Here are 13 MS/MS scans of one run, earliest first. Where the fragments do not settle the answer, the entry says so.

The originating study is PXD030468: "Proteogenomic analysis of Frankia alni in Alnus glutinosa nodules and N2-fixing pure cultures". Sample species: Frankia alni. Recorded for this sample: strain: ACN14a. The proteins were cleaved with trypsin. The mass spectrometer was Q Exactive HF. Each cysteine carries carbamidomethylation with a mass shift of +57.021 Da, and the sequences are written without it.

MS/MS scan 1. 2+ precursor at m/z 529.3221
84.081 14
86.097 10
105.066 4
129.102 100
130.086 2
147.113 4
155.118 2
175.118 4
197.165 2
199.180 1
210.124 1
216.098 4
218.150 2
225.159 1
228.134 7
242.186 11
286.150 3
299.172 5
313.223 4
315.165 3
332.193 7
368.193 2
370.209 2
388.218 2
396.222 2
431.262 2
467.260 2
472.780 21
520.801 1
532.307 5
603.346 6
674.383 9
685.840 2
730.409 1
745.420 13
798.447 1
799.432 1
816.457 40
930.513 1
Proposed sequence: IKAAAATVNAK
Conf.: 0.99
Precursor error: +0.5 ppm
Backbone bonds with an ion: 10 of 10
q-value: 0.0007
Residues whose order the peaks leave open: none
Ions assigned:
  84.08 Imm-K-NH3
  86.10 Imm-L/I
  129.10 y(1)-H2O
  130.09 y(1)-NH3
  147.11 y(1)
  218.15 y(2)
  225.16 b(2)-NH3
  242.19 b(2)
  313.22 b(3)
  315.17 y(3)-NH3
  332.19 y(3)
  431.26 y(4)
  472.78 y(10)^2
  532.31 y(5)
  603.35 y(6)
  674.38 y(7)
  745.42 y(8)
  798.45 y(9)-H2O
  799.43 y(9)-NH3
  816.46 y(9)

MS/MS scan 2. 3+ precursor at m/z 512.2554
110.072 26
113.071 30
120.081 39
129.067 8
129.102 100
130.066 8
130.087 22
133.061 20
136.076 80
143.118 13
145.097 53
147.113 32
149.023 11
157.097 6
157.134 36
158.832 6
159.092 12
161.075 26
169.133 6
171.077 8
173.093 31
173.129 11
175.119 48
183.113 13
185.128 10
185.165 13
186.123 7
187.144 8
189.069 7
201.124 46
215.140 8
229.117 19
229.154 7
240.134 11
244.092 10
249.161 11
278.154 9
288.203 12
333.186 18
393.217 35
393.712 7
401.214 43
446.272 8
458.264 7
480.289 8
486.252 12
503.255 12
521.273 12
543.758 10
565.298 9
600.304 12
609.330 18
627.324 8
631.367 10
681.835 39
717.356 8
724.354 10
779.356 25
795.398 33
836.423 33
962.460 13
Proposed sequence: TAYLDADIRDPER
Conf.: 0.50
Alternatives: TAYLDADLRDPER (0.50)
I/L variants: identical fragment masses.
Ions assigned (first sequence):
  136.08 Imm-Y
  145.10 a(2)
  173.09 b(2)
  175.12 y(1)
  393.22 y(6)^2
  401.21 y(3)
  486.25 y(8)^2
  543.76 y(9)^2
  600.30 y(10)^2
  681.84 y(11)^2
  717.36 y(12)^2

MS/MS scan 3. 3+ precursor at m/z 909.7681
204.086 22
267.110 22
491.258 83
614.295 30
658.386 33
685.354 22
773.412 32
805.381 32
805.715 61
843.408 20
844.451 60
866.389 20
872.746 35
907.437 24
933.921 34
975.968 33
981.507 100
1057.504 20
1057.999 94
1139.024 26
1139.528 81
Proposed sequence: IAEHYYHESIDEMKHADQLIER
Conf.: 0.90
Precursor error: +2.4 ppm
Backbone bonds with an ion: 10 of 21
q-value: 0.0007
Residues whose order the peaks leave open: I1-E3, E8-D11, E12-K14, Q18-R22
Ions assigned:
  267.11 internal EH
  491.26 y(8)^2
  614.30 b(5)
  658.39 y(5)
  685.35 y(11)^2
  773.41 y(6)
  805.38 y(19)^3
  805.72 y(19)^3+i
  844.45 y(7)
  907.44 y(15)^2
  975.97 y(16)^2
  981.51 y(8)
  1057.50 y(17)^2
  1139.02 y(18)^2

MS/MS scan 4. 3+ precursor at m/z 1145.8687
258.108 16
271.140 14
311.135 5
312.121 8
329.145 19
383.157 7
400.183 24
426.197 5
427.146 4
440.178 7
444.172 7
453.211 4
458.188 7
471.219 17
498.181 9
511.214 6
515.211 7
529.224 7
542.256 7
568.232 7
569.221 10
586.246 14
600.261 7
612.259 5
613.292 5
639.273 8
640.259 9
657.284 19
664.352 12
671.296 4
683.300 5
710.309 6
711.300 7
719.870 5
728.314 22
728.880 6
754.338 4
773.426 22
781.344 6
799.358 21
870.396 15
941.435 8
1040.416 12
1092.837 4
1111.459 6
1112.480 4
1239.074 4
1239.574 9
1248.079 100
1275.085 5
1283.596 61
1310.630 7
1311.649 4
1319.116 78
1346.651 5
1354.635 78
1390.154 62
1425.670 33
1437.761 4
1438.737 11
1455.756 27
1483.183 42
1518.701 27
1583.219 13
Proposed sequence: AAQEADAAAAAPSSYTSSQSDQPASAIDEEALRR
Conf.: 0.90
Precursor error: +0.6 ppm
Backbone bonds with an ion: 12 of 33
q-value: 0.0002
Residues whose order the peaks leave open: A1-Q3, P12-D21, P23-D28, E29-R34
Ions assigned:
  258.11 internal QE
  271.14 b(3)
  311.14 internal AQE-H2O
  329.15 internal AQE
  383.16 b(4)-NH3
  400.18 b(4)
  444.17 internal QEAD
  453.21 b(5)-H2O
  471.22 b(5)
  568.23 b(6)-H2O
  569.22 b(6)-NH3
  586.25 b(6)
  639.27 b(7)-H2O
  640.26 b(7)-NH3
  657.28 b(7)
  664.35 y(12)^2
  710.31 b(8)-H2O
  711.30 b(8)-NH3
  719.87 y(13)-NH3^2
  728.31 b(8)
  773.43 y(6)
  781.34 b(9)-H2O
  799.36 b(9)
  870.40 b(10)
  941.44 b(11)
  1239.07 y(23)-H2O^2
  1239.57 y(23)-NH3^2
  1248.08 y(23)^2
  1275.09 y(24)-NH3^2
  1283.60 y(24)^2
  1310.63 y(25)-NH3^2
  1319.12 y(25)^2
  1354.64 y(26)^2
  1390.15 y(27)^2
  1425.67 y(28)^2
  1437.76 y(13)-H2O
  1438.74 y(13)-NH3
  1455.76 y(13)
  1483.18 y(29)^2
  1518.70 y(30)^2
  1583.22 y(31)^2

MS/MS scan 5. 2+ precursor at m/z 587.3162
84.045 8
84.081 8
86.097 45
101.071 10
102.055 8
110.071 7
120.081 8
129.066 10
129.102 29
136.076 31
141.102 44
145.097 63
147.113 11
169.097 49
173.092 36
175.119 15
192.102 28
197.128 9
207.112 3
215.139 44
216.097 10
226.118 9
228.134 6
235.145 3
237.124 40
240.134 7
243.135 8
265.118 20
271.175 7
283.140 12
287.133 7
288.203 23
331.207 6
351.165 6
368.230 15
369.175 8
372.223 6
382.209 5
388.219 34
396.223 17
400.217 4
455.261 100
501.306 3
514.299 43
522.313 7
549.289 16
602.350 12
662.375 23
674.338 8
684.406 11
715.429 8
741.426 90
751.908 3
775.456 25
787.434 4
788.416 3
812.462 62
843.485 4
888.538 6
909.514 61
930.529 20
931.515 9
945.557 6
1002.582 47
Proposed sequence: YTPAGGLPELR
Conf.: 0.99
Precursor error: -1.0 ppm
Backbone bonds with an ion: 7 of 10
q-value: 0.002
Residues whose order the peaks leave open: Y1-T2, G6-L7, P8-E9
Ions assigned:
  84.05 Imm-E-H2O
  86.10 Imm-L/I
  101.07 internal AG-CO
  102.06 Imm-E
  129.07 internal AG
  136.08 Imm-Y
  141.10 internal PA-CO
  169.10 internal PA
  175.12 y(1)
  215.14 internal EL-CO
  226.12 internal PAG
  228.13 internal GGL
  237.12 a(2)
  243.14 internal EL
  265.12 b(2)
  271.18 y(2)-NH3
  283.14 internal PAGG
  288.20 y(2)
  396.22 internal PAGGL
  400.22 y(3)-NH3
  455.26 y(9)^2
  514.30 y(4)
  684.41 y(6)
  741.43 y(7)
  812.46 y(8)
  909.51 y(9)

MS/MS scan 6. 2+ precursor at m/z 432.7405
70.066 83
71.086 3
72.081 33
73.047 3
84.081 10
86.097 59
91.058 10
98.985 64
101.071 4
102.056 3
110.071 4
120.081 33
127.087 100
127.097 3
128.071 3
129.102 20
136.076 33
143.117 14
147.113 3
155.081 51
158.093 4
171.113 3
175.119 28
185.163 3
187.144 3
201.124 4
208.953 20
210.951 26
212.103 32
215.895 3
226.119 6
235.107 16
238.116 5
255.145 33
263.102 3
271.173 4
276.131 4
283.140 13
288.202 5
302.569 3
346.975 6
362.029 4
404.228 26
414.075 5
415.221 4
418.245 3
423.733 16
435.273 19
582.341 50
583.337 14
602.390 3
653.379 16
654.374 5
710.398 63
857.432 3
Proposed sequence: GPGAFFLR
Conf.: 0.99
Precursor error: +1.2 ppm
Backbone bonds with an ion: 7 of 7
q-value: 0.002
Residues whose order the peaks leave open: none
Ions assigned:
  70.07 Imm-P
  86.10 Imm-L/I
  120.08 Imm-F
  127.09 a(2)
  155.08 b(2)
  158.09 y(1)-NH3
  175.12 y(1)
  212.10 b(3)
  226.12 internal PGA
  255.15 a(4)
  271.17 y(2)-NH3
  283.14 b(4)
  288.20 y(2)
  404.23 y(7)^2
  418.25 y(3)-NH3
  423.73 precursor-H2O^2
  435.27 y(3)
  582.34 y(4)
  653.38 y(5)
  710.40 y(6)

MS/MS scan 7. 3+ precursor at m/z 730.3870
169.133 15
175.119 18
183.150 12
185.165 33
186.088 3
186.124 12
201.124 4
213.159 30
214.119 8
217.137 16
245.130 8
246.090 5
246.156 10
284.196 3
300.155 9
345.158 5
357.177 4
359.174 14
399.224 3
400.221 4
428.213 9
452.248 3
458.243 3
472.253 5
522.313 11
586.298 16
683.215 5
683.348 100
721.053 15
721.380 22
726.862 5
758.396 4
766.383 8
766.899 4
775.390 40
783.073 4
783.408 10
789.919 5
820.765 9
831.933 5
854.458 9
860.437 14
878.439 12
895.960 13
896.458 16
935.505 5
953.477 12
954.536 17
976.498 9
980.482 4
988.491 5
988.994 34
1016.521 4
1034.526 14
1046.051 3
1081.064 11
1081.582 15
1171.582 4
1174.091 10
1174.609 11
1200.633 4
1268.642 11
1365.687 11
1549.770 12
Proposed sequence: VLADAGLPSPPHGVATSFPEAR
Conf.: 0.90
Precursor error: +5.3 ppm
Backbone bonds with an ion: 15 of 21
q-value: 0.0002
Residues whose order the peaks leave open: V1-L2, G13-V14, A15-F18, P19-E20
Ions assigned:
  175.12 y(1)
  185.17 a(2)
  213.16 b(2)
  245.13 internal FP
  246.16 y(2)
  284.20 b(3)
  300.16 internal LAD
  357.18 internal DAGL
  399.22 b(4)
  452.25 b(5)-H2O
  472.25 y(4)
  586.30 y(11)^2
  683.35 y(13)^2
  726.86 y(14)^2
  766.38 y(15)-H2O^2
  775.39 y(15)^2
  831.93 y(16)^2
  860.44 y(17)^2
  878.44 y(8)
  895.96 y(18)^2
  896.46 y(18)^2+i
  953.48 y(19)^2
  980.48 y(20)-NH3^2
  988.99 y(20)^2
  1016.52 y(10)-H2O
  1034.53 y(10)
  1171.58 y(11)
  1268.64 y(12)
  1365.69 y(13)
  1549.77 y(15)

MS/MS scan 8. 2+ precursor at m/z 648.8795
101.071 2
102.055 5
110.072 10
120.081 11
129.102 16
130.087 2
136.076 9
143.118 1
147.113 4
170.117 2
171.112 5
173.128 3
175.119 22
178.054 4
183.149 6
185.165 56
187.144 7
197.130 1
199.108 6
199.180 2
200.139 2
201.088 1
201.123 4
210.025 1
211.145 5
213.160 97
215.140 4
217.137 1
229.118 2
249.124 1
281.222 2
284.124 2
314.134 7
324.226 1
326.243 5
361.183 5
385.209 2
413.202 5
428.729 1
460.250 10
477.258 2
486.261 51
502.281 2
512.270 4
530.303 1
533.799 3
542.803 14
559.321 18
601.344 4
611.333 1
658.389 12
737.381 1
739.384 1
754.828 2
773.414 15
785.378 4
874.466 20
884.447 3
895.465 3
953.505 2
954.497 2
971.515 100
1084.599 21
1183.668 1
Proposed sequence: IVLPTDVVVADR
Conf.: 0.99
Precursor error: -0.4 ppm
Backbone bonds with an ion: 10 of 11
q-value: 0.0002
Residues whose order the peaks leave open: A10-D11
Ions assigned:
  143.12 internal VA-CO
  171.11 internal VA
  175.12 y(1)
  183.15 internal LP-CO
  185.17 a(2)
  199.11 internal PT
  211.15 internal LP
  213.16 b(2)
  314.13 internal PTD
  326.24 b(3)
  361.18 y(3)
  385.21 internal VVAD
  413.20 internal PTDV
  428.73 y(8)-H2O^2
  460.25 y(4)
  477.26 y(9)-H2O^2
  486.26 y(9)^2
  512.27 internal PTDVV
  533.80 y(10)-H2O^2
  542.80 y(10)^2
  559.32 y(5)
  658.39 y(6)
  773.41 y(7)
  874.47 y(8)
  953.51 y(9)-H2O
  954.50 y(9)-NH3
  971.52 y(9)
  1084.60 y(10)
  1183.67 y(11)

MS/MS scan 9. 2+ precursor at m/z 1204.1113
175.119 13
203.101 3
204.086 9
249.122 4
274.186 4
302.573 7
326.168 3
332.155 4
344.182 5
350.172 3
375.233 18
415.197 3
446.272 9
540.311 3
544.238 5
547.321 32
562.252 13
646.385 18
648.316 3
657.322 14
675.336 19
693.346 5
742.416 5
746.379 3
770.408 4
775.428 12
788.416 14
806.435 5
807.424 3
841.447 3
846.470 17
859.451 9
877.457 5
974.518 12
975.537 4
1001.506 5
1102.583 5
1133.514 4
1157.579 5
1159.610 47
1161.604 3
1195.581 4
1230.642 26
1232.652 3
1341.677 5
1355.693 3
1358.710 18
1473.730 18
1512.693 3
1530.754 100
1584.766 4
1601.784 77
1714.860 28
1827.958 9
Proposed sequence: TFTTELLAGDQAGQQAEVTATVR
Conf.: 0.99
Precursor error: +2.2 ppm
Backbone bonds with an ion: 20 of 22
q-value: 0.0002
Residues whose order the peaks leave open: T1-F2, T4-E5
Ions assigned:
  175.12 y(1)
  203.10 internal TT
  249.12 b(2)
  274.19 y(2)
  326.17 internal TEL-H2O
  332.16 b(3)-H2O
  344.18 internal TEL
  350.17 b(3)
  375.23 y(3)
  446.27 y(4)
  547.32 y(5)
  562.25 b(5)-H2O
  646.39 y(6)
  675.34 b(6)-H2O
  693.35 b(6)
  775.43 y(7)
  788.42 b(7)-H2O
  806.44 b(7)
  846.47 y(8)
  859.45 b(8)-H2O
  877.46 b(8)
  974.52 y(9)
  1102.58 y(10)
  1159.61 y(11)
  1195.58 precursor-NH3^2
  1230.64 y(12)
  1341.68 y(13)-NH3
  1358.71 y(13)
  1473.73 y(14)
  1530.75 y(15)
  1584.77 y(16)-NH3
  1601.78 y(16)
  1714.86 y(17)
  1827.96 y(18)

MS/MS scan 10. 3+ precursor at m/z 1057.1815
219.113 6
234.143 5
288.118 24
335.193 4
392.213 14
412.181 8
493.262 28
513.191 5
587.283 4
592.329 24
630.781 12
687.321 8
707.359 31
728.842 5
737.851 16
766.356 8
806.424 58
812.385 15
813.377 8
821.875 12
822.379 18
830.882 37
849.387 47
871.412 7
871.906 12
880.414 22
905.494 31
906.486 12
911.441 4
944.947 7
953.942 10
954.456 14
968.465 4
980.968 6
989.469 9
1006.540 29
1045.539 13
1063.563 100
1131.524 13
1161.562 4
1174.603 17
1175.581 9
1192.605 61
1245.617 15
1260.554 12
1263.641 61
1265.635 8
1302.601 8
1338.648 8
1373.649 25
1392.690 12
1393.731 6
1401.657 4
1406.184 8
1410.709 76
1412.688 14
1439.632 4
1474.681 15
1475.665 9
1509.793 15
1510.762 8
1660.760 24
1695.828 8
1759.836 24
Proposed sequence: TADAGNYRPGQELTGEVFAEGTVVDVTGTSK
Conf.: 0.99
Precursor error: +0.5 ppm
Backbone bonds with an ion: 22 of 30
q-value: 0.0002
Residues whose order the peaks leave open: T1-D3, G5-R8, P9-Q11, S30-K31
Ions assigned:
  219.11 internal FA
  234.14 y(2)
  288.12 b(3)
  335.19 y(3)
  392.21 y(4)
  412.18 internal PGQE
  493.26 y(5)
  513.19 b(6)-NH3
  592.33 y(6)
  630.78 b(12)^2
  687.32 b(13)^2
  707.36 y(7)
  728.84 b(14)-H2O^2
  737.85 b(14)^2
  766.36 b(15)^2
  806.42 y(8)
  821.88 b(16)-H2O^2
  822.38 b(16)-NH3^2
  830.88 b(16)^2
  849.39 b(8)
  871.41 b(17)-H2O^2
  871.91 b(17)-NH3^2
  880.41 b(17)^2
  905.49 y(9)
  944.95 b(18)-H2O^2
  953.94 b(18)^2
  980.97 b(19)-NH3^2
  989.47 b(19)^2
  1006.54 y(10)
  1045.54 y(11)-H2O
  1063.56 y(11)
  1131.52 b(11)
  1174.60 y(12)-H2O
  1175.58 y(12)-NH3
  1192.61 y(12)
  1245.62 y(13)-H2O
  1260.55 b(12)
  1263.64 y(13)
  1373.65 b(13)
  1392.69 y(14)-H2O
  1406.18 y(27)^2
  1410.71 y(14)
  1474.68 b(14)
  1509.79 y(15)
  1660.76 b(16)
  1695.83 y(17)
  1759.84 b(17)

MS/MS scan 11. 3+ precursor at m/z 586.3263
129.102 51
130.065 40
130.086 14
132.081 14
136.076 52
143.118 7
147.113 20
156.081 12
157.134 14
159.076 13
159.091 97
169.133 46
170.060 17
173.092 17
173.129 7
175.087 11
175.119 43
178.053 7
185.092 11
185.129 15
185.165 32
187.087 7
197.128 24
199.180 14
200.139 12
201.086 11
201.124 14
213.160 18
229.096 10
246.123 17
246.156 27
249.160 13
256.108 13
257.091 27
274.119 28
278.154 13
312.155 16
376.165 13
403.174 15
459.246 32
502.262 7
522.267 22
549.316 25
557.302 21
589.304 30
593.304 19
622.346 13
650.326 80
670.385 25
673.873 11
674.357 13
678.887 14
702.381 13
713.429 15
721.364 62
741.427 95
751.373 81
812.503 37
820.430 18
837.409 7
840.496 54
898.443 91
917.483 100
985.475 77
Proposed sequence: RTGEILAVPVGDGFLGR
Conf.: 0.99
Precursor error: -3.5 ppm
Backbone bonds with an ion: 8 of 16
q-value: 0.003
Residues whose order the peaks leave open: R1-I5, G11-D12, G13-G16
Ions assigned:
  175.12 y(1)
  459.25 y(9)^2
  549.32 y(5)
  557.30 b(5)
  670.39 b(6)
  713.43 a(7)
  721.36 y(7)
  741.43 b(7)
  812.50 a(8)
  820.43 y(8)
  840.50 b(8)
  917.48 y(9)

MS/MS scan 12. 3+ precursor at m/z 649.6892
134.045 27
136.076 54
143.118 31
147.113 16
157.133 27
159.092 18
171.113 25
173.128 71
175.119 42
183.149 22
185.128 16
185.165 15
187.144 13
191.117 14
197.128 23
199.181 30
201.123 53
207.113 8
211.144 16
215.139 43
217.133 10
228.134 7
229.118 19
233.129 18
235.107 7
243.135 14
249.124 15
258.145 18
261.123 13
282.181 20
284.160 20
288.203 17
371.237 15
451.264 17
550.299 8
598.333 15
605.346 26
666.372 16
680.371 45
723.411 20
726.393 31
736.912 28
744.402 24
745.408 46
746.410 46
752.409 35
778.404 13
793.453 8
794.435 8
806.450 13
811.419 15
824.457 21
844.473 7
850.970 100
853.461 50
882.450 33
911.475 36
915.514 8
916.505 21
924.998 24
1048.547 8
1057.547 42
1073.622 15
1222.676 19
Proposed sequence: IADRPGLTVGLEHLLDLD
Conf.: 0.99
Precursor error: -0.8 ppm
Backbone bonds with an ion: 10 of 17
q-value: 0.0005
Residues whose order the peaks leave open: I1-A2, D3-R4, P5-L7, V9-E12
Ions assigned:
  134.05 y(1)
  157.13 a(2)
  185.13 b(2)
  229.12 y(2)-H2O
  258.15 internal TVG
  680.37 b(13)^2
  723.41 b(7)
  736.91 b(14)^2
  746.41 y(14)^2
  793.45 b(15)^2
  806.45 b(8)-H2O
  824.46 b(8)
  850.97 b(16)^2
  1222.68 b(12)

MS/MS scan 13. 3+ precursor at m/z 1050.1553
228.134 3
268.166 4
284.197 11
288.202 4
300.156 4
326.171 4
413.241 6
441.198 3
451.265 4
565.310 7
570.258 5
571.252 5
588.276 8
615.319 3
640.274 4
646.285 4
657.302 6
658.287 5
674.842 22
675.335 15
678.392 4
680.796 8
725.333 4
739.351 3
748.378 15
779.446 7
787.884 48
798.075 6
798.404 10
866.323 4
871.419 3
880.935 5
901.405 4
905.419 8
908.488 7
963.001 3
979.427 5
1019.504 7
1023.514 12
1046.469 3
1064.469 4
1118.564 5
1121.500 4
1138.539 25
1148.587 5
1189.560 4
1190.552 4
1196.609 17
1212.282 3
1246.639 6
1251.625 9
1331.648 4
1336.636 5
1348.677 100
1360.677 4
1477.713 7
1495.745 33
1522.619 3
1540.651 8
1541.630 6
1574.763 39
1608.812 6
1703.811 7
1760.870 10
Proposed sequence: ATIGNMSPEYGSTCAIFPIDDETLNYLR
Conf.: 0.99
Precursor error: -2.8 ppm
Backbone bonds with an ion: 16 of 27
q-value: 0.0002
Residues whose order the peaks leave open: A1-M6, S7-E9, S12-A15, L27-R28
Ions assigned:
  228.13 internal LN
  268.17 b(3)-H2O
  288.20 y(2)
  326.17 internal PID
  441.20 internal PIDD
  451.27 y(3)
  565.31 y(4)
  571.25 b(6)-NH3
  588.28 b(6)
  657.30 b(7)-H2O
  658.29 b(7)-NH3
  674.84 y(11)^2
  678.39 y(5)
  748.38 y(12)^2
  779.45 y(6)
  901.41 b(9)
  908.49 y(7)
  1023.51 y(8)
  1046.47 b(10)-H2O
  1064.47 b(10)
  1121.50 b(11)
  1138.54 y(9)
  1251.63 y(10)
  1331.65 y(11)-NH3
  1348.68 y(11)
  1477.71 y(12)-H2O
  1495.75 y(12)
  1522.62 b(15)-H2O
  1540.65 b(15)
  1608.81 y(13)